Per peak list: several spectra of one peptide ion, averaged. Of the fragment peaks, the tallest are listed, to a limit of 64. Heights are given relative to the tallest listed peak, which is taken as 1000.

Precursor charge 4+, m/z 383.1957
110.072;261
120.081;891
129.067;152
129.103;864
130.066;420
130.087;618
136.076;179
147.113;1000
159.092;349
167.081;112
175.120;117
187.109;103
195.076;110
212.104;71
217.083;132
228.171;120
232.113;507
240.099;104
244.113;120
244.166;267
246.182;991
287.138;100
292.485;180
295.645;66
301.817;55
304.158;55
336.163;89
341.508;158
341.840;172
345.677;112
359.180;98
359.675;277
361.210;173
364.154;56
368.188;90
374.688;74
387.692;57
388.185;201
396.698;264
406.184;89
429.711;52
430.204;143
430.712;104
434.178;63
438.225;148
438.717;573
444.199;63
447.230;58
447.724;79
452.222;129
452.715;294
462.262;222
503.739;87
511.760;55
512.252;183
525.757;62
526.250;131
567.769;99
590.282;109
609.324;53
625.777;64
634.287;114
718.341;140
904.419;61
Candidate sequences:
#1 QQGHRQWFTDVK [99%]
PTMs: none
Theoretical neutral mass: 1528.7535 Da
Backbone bonds with an ion: 7 of 11
Protein: Large ribosomal subunit protein bL21 (rplU, P0AG48)
Species: Escherichia coli
Order not shown by the fragments: Q1-R5
Assigned peaks:
* 147.113 = y1
* 246.182 = y2
* 120.081 = immonium F
* 129.103 = y1-H2O
* 130.087 = y1-NH3
* 159.092 = immonium W
* 452.715 = b7-NH3^2
* 359.675 = b6-NH3^2
* 110.072 = immonium H
* 462.262 = y4
* 361.210 = y3
* 718.341 = b6-NH3
* 217.083 = internal TD
* 526.250 = b8-NH3^2
* 452.222 = b7-H2O^2
* 228.171 = y2-H2O
* 634.287 = b10-NH3^2
* 590.282 = b5-NH3
* 240.099 = b2-NH3
* 359.180 = b6-H2O^2
* 368.188 = b6^2
* 295.645 = b5-NH3^2
* 434.178 = b4-NH3
* 525.757 = b8-H2O^2
* 904.419 = b7-NH3
* 364.154 = internal FTD
* 304.158 = b5^2
* 609.324 = y5

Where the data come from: Species of origin: Escherichia coli. Which fragmentation method? HCD.